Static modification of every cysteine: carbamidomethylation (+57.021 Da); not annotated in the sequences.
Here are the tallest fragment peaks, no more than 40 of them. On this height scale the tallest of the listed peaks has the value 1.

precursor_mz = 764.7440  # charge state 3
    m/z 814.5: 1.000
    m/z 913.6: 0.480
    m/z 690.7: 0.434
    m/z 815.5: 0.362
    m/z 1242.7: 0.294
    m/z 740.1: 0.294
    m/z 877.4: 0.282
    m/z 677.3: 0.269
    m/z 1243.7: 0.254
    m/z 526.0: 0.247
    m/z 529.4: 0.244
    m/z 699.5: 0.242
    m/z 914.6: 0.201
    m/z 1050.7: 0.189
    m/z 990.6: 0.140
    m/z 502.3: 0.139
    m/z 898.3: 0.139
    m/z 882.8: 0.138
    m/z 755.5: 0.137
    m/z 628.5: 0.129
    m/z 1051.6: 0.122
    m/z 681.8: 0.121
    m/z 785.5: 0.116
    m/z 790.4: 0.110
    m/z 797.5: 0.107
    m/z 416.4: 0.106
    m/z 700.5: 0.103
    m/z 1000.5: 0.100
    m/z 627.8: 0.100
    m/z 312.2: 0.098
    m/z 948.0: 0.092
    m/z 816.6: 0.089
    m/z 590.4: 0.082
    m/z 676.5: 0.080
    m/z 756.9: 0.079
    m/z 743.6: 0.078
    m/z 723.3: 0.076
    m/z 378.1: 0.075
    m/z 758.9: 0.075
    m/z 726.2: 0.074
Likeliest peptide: RLMTPGELTNEHVDAVIAGLR, probability 0.99
Modifications: none
Chemical formula: C98H166N30O31S
Monoisotopic mass: 2291.2056 Da
Precursor error: +2.0 ppm
Share of listed intensity explained: 70%
Bond coverage: 10 of 20
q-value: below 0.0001
Annotation: y4 416.4; b4 502.3; y10^2 526.0; y5 529.4; y11^2 590.4; y6 628.5; b12^2 690.7; y7 699.5; y7 13C 700.5; b13^2 740.1; prec-H2O^3 758.9; b7 785.5; b14^2 797.5; y8 814.5; y8 13C 815.5; b16^2 882.8; y9 913.6; y9 13C 914.6; y10 or b20-H2O^2 1050.7; b11 1242.7; b11 13C 1243.7

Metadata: The sample originates from Cutibacterium granulosum DSM 20700. The enzyme used for digestion was trypsin. The peptide ions were fragmented by CID; the mass spectrometer was Orbitrap Fusion Lumos. Fragment masses are of low resolution, good to about 0.5 m/z.